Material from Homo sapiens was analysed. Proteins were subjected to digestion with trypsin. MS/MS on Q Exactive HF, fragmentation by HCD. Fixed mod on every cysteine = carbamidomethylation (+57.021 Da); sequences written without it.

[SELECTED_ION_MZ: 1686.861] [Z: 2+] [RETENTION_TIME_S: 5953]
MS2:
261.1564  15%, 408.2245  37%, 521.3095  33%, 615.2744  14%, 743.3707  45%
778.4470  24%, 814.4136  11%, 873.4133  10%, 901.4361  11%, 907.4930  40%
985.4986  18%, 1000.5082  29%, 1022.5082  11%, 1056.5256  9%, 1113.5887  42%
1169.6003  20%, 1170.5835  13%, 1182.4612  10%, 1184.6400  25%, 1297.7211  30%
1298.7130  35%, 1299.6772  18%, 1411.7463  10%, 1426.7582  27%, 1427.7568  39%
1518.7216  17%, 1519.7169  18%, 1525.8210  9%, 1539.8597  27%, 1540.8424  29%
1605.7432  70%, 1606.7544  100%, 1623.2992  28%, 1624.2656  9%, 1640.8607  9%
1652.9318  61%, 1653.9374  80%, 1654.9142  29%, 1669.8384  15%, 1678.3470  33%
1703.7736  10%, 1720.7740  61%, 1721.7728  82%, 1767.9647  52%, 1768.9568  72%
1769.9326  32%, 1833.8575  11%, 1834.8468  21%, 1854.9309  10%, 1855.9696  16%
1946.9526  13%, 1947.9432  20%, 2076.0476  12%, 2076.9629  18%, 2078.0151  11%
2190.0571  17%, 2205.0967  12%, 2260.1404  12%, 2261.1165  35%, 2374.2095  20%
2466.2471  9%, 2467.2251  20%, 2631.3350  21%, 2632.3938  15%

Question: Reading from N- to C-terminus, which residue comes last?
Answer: That is lysine (K).

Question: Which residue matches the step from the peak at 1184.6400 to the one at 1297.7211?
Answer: The spacing of 113.0811 matches leucine or isoleucine (L/I), whose residue mass is 113.0841.

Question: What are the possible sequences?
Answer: KPPTFGDASVIALELLN[+0.9840]SGYEFDEGSIIFNK
Chance of being right: 0.99

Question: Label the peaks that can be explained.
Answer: y2 at 261.1564; y3 at 408.2245; y4 at 521.3095; internal-PPTFGD at 615.2744; b7 at 743.3707; y7 at 778.4470; b8 at 814.4136; b9 at 901.4361; y8 at 907.4930; b10 at 1000.5082; y9 at 1022.5082; b11 at 1113.5887; y10 at 1169.6003; b12 at 1184.6400; b13 at 1297.7211; b14 at 1426.7582; b14 M+1 at 1427.7568; y13 at 1518.7216; y13 M+1 at 1519.7169; b15 at 1539.8597; y14 at 1605.7432; y14 M+1 at 1606.7544; b16 at 1652.9318; b16 M+1 at 1653.9374; parent-17(2+) at 1678.3470; y15-17 at 1703.7736; y15 at 1720.7740; y15 M+1 at 1721.7728; b17 at 1767.9647; b17 M+1 at 1768.9568; y16 at 1833.8575; y16 M+1 at 1834.8468; y17 at 1946.9526; y17 M+1 at 1947.9432; y20 at 2260.1404; b23 at 2466.2471